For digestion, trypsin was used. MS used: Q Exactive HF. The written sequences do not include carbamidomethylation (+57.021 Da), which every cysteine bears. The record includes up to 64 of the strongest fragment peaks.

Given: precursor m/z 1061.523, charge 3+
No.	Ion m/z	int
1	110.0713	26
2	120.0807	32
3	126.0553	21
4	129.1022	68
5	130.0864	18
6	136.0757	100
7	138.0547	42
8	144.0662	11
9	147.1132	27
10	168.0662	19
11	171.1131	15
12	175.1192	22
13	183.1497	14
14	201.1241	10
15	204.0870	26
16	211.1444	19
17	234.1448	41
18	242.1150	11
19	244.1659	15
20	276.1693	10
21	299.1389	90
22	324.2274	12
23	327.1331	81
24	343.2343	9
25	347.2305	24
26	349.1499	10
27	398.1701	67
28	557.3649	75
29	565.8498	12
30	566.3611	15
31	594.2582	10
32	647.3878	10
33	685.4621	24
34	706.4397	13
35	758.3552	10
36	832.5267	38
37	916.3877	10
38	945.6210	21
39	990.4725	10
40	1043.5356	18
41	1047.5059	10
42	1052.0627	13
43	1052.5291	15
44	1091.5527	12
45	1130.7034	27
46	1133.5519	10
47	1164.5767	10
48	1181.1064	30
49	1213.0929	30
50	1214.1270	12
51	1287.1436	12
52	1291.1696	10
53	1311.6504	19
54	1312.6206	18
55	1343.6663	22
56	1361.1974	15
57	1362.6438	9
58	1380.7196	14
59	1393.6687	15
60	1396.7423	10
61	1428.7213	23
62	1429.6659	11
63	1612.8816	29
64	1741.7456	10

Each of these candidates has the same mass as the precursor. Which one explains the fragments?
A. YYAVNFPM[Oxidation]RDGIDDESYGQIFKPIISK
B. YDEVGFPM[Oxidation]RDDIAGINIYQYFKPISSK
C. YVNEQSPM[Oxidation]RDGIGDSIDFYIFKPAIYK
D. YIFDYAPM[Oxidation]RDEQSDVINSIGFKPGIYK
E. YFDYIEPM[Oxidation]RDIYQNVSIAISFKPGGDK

Candidate A: YYAVNFPM[Oxidation]RDGIDDESYGQIFKPIISK. How many b and y ions match? 18 for A, 2 for B, 1 for C, 1 for D and 1 for E.

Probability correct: 99%
What each peak is: 120.08 F immonium, 129.10 y1-H2O+, 130.09 y1-NH3+, 136.08 Y immonium, 147.11 y1+, 171.11 internal AV, 183.15 internal PI-CO, 201.12 internal IS, 211.14 internal PI, 234.14 y2+, 276.17 internal FK, 299.14 a2+, 324.23 internal PII, 327.13 b2+, 343.23 y6++, 347.23 y3+, 349.15 internal YGQ, 398.17 b3+, 557.36 y5+, 565.85 y10++, 594.26 b5-NH3+, 647.39 y11++, 685.46 y6+, 758.36 b6+, 832.53 y7+, 945.62 y8+, 1130.70 y10+, 1164.58 y20++, 1181.11 y21-CH4SO++, 1213.09 y21++, 1343.67 y23++, 1428.72 y25++